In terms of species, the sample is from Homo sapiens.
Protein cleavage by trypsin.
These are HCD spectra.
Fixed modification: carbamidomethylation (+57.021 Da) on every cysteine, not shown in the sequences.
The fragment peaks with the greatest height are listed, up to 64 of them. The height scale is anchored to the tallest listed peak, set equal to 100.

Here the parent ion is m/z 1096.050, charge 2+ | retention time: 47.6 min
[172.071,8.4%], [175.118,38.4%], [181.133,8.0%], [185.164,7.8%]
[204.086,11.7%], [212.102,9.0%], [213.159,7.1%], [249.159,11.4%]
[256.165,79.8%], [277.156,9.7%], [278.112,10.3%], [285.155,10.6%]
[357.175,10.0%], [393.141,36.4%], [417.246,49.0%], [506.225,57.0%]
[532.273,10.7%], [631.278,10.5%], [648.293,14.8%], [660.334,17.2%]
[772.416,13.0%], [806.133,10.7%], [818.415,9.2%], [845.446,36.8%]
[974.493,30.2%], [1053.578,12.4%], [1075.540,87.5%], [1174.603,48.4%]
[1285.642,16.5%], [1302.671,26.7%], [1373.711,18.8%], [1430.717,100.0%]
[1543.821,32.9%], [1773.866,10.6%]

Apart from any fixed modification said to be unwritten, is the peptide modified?
Yes, the peptide carries carbamylation on the N-terminus.

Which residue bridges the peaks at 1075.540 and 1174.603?
For a gap of 99.063, the match is valine (V), with residue mass 99.068.

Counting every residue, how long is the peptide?
19 residues long.

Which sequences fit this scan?
[+43.0058]-VLYNDLGAQVTEGKQDLER
Posterior probability: 99%

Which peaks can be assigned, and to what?
y1+ = 175.118, internal LY-CO = 249.159, b2+ = 256.165, internal LY = 277.156, internal YN = 278.112, internal QDL = 357.175, internal YND = 393.141, y3+ = 417.246, internal LYND = 506.225, y4+ = 532.273, b5-NH3+ = 631.278, b5+ = 648.293, y5+ = 660.334, y14++ = 772.416, b7+ = 818.415, y7+ = 845.446, y8+ = 974.493, y9+ = 1075.540, y10+ = 1174.603, y11-NH3+ = 1285.642, y11+ = 1302.671, y12+ = 1373.711, y13+ = 1430.717, y14+ = 1543.821

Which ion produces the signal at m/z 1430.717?
The ion y13+ gives the peak at m/z 1430.717; it corresponds to the last 13 residues (GAQVTEGKQDLER), charge 1+.